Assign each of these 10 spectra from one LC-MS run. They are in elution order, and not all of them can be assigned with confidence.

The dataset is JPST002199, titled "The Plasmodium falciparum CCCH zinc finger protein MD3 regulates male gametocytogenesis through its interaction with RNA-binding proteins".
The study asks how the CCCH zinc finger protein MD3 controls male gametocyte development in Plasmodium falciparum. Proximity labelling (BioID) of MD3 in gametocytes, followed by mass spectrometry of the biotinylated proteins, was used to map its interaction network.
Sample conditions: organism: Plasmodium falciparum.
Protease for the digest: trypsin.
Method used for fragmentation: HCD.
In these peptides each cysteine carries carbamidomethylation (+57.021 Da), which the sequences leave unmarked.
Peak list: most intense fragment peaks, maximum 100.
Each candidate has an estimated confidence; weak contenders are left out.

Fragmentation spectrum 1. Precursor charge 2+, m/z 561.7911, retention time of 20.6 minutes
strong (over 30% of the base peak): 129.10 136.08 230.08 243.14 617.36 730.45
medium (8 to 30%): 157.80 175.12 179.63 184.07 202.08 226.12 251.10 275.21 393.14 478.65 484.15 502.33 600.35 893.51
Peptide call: NDYIDINKK
Confidence: very strong, 99%
Identified fragments: 129.10 is y1-H2O | 136.08 is imm(Y) | 202.08 is a2 | 230.08 is b2 | 243.14 is int(NK) | 275.21 is y2 | 393.14 is b3 | 502.33 is y4 | 617.36 is y5 | 730.45 is y6 | 893.51 is y7

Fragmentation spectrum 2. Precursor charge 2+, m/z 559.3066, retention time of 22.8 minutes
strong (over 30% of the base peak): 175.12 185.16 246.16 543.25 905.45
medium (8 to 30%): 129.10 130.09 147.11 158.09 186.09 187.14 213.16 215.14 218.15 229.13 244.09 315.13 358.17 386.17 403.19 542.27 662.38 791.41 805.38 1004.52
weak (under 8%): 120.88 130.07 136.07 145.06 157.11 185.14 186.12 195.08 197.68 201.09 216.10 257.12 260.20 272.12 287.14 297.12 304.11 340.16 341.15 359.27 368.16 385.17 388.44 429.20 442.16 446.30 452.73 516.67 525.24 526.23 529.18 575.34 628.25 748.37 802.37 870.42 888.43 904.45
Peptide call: LVNESESVIK
Confidence: very strong, 99%
Identified fragments: 129.10 is y1-H2O | 130.09 is y1-NH3 | 147.11 is y1 | 185.16 is a2 | 213.16 is b2 | 260.20 is y2 | 304.11 is int(SES) | 359.27 is y3 | 446.30 is y4 | 575.34 is y5 | 662.38 is y6 | 791.41 is y7 | 888.43 is y8-NH3 | 905.45 is y8 | 1004.52 is y9

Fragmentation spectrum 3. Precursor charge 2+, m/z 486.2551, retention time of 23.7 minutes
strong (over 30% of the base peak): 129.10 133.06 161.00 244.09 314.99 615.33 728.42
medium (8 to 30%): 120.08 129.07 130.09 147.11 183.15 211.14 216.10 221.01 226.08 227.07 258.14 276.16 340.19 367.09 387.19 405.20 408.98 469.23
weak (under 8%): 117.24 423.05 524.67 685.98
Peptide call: DQLPLEEK
Confidence: very strong, 99%
Identified fragments: 129.10 is y1-H2O | 130.09 is y1-NH3 | 147.11 is y1 | 183.15 is int(LP-CO) | 211.14 is int(LP) | 216.10 is a2 | 226.08 is b2-H2O | 227.07 is b2-NH3 | 244.09 is b2 | 258.14 is y2-H2O | 276.16 is y2 | 340.19 is int(PLE) | 387.19 is y3-H2O | 405.20 is y3 | 469.23 is int(PLEE) | 615.33 is y5 | 728.42 is y6

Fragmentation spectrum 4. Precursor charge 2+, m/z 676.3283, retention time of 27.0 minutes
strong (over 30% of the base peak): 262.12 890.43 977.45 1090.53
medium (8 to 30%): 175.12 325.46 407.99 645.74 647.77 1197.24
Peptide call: FNISSQEIEER
Confidence: strong, 90%
Identified fragments: 175.12 is y1 | 262.12 is b2 | 890.43 is y7 | 977.45 is y8 | 1090.53 is y9

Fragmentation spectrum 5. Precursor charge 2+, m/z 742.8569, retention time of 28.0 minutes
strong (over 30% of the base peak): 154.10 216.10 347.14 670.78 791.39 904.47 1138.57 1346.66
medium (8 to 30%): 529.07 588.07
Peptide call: ASMGSFISSQNVEK
Confidence: weak, 60%
Lower-ranked matches: other - weak, 40%
Identified fragments: 216.10 is int(SQ) | 347.14 is b4 | 791.39 is y7 | 904.47 is y8 | 1138.57 is y10

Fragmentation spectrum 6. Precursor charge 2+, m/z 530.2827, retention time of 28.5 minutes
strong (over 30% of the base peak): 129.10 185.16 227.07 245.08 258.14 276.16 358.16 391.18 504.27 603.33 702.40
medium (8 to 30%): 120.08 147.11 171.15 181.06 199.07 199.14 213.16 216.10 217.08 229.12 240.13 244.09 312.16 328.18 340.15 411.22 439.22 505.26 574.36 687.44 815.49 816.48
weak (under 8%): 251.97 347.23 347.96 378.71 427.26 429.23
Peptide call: EDLVVIDEK
Confidence: very strong, 99%
Identified fragments: 129.10 is y1-H2O | 147.11 is y1 | 171.15 is int(VV-CO) | 185.16 is int(LV-CO) | 199.14 is int(VV) | 213.16 is int(LV) | 217.08 is a2 | 227.07 is b2-H2O | 229.12 is int(DL) | 245.08 is b2 | 258.14 is y2-H2O | 276.16 is y2 | 328.18 is int(DLV) | 340.15 is b3-H2O | 358.16 is b3 | 391.18 is y3 | 427.26 is int(DLVV) | 439.22 is b4-H2O | 504.27 is y4 | 603.33 is y5 | 702.40 is y6 | 815.49 is y7

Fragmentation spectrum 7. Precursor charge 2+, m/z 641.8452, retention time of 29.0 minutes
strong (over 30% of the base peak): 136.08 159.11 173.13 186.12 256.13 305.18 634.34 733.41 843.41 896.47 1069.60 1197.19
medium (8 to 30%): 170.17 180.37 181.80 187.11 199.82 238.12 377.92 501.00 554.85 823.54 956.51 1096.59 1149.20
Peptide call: VSSIYVSEIASK
Confidence: strong, 90%
Identified fragments: 136.08 is imm(Y) | 159.11 is a2 | 187.11 is b2 | 256.13 is b3-H2O | 305.18 is y3 | 634.34 is y6 | 733.41 is y7 | 896.47 is y8 | 1096.59 is y10

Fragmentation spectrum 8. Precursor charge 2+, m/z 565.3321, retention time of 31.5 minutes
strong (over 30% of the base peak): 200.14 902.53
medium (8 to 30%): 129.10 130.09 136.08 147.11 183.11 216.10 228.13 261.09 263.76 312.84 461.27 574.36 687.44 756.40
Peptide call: NLNTLITNVK
Confidence: very strong, 99%
Identified fragments: 129.10 is y1-H2O | 130.09 is y1-NH3 | 147.11 is y1 | 200.14 is a2 | 216.10 is int(NT) | 228.13 is b2 | 461.27 is y4 | 574.36 is y5 | 687.44 is y6 | 902.53 is y8

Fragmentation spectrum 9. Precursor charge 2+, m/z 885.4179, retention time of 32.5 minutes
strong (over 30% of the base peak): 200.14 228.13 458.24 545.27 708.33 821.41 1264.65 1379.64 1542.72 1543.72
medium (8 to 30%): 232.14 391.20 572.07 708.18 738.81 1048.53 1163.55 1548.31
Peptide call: NLYDTDNIIYSPEGR
Confidence: very strong, 99%
Identified fragments: 200.14 is a2 | 228.13 is b2 | 232.14 is y2 | 391.20 is b3 | 458.24 is y4 | 545.27 is y5 | 708.33 is y6 | 821.41 is y7 | 1048.53 is y9 | 1163.55 is y10 | 1379.64 is y12 | 1542.72 is y13 | 1543.72 is y13 isotope

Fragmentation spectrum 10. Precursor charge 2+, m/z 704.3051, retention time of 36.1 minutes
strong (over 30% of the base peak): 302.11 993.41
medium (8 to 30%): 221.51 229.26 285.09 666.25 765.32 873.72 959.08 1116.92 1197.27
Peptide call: WDIPMVCDESR
Confidence: strong, 90%
Identified fragments: 302.11 is b2 | 666.25 is y5 | 765.32 is y6 | 993.41 is y8